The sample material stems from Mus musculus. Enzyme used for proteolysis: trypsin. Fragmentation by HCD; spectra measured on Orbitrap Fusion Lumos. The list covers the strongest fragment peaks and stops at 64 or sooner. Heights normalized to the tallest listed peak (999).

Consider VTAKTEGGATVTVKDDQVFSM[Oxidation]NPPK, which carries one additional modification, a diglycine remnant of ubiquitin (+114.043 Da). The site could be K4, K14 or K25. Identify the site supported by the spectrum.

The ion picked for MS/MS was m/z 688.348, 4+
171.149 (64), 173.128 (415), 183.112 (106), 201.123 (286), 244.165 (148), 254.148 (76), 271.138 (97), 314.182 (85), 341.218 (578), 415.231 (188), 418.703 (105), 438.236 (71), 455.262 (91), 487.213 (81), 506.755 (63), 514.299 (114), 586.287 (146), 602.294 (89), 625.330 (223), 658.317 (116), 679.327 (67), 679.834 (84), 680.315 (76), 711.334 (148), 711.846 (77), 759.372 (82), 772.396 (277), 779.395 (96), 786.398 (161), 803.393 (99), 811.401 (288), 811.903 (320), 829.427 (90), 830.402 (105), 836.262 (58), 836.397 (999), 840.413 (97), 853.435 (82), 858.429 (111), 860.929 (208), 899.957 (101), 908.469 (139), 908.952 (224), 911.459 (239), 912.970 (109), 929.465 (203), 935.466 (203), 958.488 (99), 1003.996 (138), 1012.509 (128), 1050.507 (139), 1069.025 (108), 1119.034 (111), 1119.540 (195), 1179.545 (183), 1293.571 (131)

ion(s): y(14)(2+) at 811.401, y(15)(2+) at 860.929 and y(16)(2+) at 911.459 | fits: K4 | does not fit: K14. The observation of y(3) at 341.218, y(14)(2+) at 811.401 and y(7) at 836.397 is consistent with K4 and inconsistent with K25. The modification is placed on K4, which gives VTAK[GG]TEGGATVTVKDDQVFSM[Oxidation]NPPK.

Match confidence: 0.99
What each peak is: y(2) (244.165) | y(3) (341.218) | y(4) (455.262) | y(5) (602.294) | y(7) (836.397) | y(7)(2+) (418.703) | y(8) (935.466) | y(11) (1293.571) | y(12)(2+) (711.334) | y(14)(2+) (811.401) | y(15)(2+) (860.929) | y(16)(2+) (911.459) | y(19)(2+) (1003.996) | y(21)(2+) (1119.034) | b(2) (201.123) | b(4) (514.299) | b(8) (858.429) | b(9) (929.465) | b(17)(2+) (908.469) | y(4)-17 (438.236) | y(6)-64 (625.330) | y(7)-64 (772.396) | y(14)-64(2+) (779.395) | b(2)-18 (183.112) | b(3)-18 (254.148) | b(8)-18 (840.413) | b(10)-18 (1012.509) | b(10)-18(2+) (506.755) | b(17)-17(2+) (899.957) | a(2) (173.128) | int AK[GG] (314.182) | int TAK[GG] (415.231) | int KDDQ (487.213) | y(14)(2+) M+1 (811.903) | y(21)(2+) M+1 (1119.540)